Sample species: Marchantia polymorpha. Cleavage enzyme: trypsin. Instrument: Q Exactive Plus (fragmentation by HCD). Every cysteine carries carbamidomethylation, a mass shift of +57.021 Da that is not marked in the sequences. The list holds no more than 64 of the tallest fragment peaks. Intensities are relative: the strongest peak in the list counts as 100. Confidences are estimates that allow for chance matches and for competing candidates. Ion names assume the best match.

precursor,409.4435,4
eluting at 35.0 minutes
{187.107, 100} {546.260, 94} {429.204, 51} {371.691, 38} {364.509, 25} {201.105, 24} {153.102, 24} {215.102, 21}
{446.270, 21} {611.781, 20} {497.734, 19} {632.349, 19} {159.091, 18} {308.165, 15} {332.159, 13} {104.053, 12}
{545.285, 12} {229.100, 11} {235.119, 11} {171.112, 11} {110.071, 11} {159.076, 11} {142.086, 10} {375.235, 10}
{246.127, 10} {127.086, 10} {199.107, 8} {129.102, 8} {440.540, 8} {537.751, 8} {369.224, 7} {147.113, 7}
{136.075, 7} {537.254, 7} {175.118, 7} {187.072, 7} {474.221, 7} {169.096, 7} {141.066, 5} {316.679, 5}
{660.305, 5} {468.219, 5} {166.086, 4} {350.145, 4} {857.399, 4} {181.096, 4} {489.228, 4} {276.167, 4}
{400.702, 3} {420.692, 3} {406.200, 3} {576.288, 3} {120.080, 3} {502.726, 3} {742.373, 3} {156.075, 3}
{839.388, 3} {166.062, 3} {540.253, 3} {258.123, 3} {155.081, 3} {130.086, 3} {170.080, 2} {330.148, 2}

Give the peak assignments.
175.118 is y1 +R, 369.224 is y3 +PP, 742.373 is y6 +GCR, 371.691 is y6²⁺, 857.399 is y7 +N[Deamidated], 429.204 is y7²⁺, 497.734 is y8²⁺ +H, 332.159 is y8³⁺, 546.260 is y9²⁺ +P, 364.509 is y9³⁺, 611.781 is y10²⁺ +M, 660.305 is y11²⁺ +P, 440.540 is y11³⁺, 474.221 is y12³⁺ +T, 215.102 is b2 +DV, 420.692 is y7-NH3²⁺, 537.751 is y9-NH3²⁺, 187.107 is a2, 171.112 is internal-TP-CO, 181.096 is internal-TP-H2O, 199.107 is internal-TP, 201.105 is internal-PM-CO, 229.100 is internal-PM, 235.119 is internal-PH, 330.148 is internal-TPM, 350.145 is internal-PHN[Deamidated], 104.053 is imm. M, 110.071 is imm. H

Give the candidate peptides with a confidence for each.
* DVTPMPHN[Deamidated]GCRPPR [99%]